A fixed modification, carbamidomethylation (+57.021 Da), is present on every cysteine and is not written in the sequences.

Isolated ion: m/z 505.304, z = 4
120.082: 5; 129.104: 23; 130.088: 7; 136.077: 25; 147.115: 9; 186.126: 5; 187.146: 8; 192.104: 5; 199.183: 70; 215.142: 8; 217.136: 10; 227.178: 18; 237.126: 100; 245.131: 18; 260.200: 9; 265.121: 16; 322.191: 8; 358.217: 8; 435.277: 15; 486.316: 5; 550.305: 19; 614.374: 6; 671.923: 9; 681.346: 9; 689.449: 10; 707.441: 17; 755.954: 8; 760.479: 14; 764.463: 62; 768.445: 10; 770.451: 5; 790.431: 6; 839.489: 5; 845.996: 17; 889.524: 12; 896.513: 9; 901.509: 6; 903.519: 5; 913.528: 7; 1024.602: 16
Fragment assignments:
147.12  y1 +K
260.20  y2 +I
689.45  y6
760.48  y7 +A
889.52  y8 +E
671.92  y12^2
707.44  y13^2 +A
764.46  y14^2 +N
846.00  y15^2 +Y
896.51  y16^2 +T
227.18  b2 +LL
903.52  b8
129.10  y1-H2O
130.09  y1-NH3
486.32  y4-H2O
755.95  y14-NH3^2
199.18  a2
186.13  internal-GK
187.15  internal-LT-CO
215.14  internal-LT
217.14  internal-PF-CO
237.13  internal-TY-CO
245.13  internal-PF
265.12  internal-TY
358.22  internal-PFI
120.08  F immonium
136.08  Y immonium
Sequence: LLTYNAARLLEAGKPFIK (0.99)
Mods: none
Monoisotopic mass: 2017.1724 Da
Species: Homo sapiens

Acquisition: Sampled organism(s): Homo sapiens. Proteins were subjected to digestion with trypsin. The peptide ions were fragmented by HCD.